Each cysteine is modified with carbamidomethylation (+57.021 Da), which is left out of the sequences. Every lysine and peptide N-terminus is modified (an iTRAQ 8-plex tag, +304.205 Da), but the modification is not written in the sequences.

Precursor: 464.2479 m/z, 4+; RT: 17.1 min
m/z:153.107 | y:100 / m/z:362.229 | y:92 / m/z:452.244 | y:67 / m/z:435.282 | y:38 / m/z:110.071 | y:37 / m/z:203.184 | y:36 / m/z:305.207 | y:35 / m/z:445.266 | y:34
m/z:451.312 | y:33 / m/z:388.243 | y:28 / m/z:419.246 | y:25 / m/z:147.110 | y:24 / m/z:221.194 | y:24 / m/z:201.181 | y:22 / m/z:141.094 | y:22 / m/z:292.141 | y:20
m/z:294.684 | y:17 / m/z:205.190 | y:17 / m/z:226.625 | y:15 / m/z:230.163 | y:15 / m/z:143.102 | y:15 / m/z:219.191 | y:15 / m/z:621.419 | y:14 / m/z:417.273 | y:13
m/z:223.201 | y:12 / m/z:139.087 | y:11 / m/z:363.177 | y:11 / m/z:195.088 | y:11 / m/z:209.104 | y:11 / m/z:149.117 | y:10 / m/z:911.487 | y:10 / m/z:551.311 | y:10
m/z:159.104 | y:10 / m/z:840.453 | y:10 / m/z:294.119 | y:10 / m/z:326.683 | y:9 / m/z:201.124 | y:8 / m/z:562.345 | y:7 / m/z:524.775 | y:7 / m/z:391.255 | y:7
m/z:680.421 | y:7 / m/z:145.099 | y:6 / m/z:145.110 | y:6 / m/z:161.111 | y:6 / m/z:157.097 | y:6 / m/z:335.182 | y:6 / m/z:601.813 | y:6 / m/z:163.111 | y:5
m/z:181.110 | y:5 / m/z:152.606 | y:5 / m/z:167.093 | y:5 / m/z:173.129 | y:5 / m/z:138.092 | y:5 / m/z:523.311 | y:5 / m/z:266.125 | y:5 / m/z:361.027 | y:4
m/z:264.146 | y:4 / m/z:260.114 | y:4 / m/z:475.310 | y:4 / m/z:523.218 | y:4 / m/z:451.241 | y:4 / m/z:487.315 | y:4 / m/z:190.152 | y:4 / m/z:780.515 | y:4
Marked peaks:
* 451.312 = y1
* 680.421 = y3
* 840.453 = y4
* 911.487 = y5
* 524.775 = y6^2+
* 601.813 = y8^2+
* 452.244 = b1
* 551.311 = b2
* 562.345 = y2-NH3
* 487.315 = b2-CH4SO
* 523.311 = a2
* 110.071 = H immonium
Plausible peptides: {"M(+15.99)VTPGHACTQK": "firm"}
Mass error: -6.7 ppm; Share of listed intensity explained: 20%; Bond coverage: 8 of 10; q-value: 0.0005; Peptide ends: one end was not made by the enzyme; Order not shown by the fragments: P4-G5, T9-Q10

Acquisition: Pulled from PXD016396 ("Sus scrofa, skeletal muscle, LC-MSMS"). Source species: Sus scrofa domesticus. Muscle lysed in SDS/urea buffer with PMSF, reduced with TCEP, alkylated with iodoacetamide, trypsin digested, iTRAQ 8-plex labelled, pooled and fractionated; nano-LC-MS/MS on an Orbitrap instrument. Sample conditions: run type: fraction series; strain: Duroc x Landrace x Large White crossbred; material: longissimus dorsi skeletal muscle; multiplexed diets: control (1.31% lysine), lysine deficiency (0.83% lysine), lysine rescue, pooled reference; fraction: 12. For digestion, trypsin was used. Fragmentation by HCD; spectra measured on Orbitrap Fusion.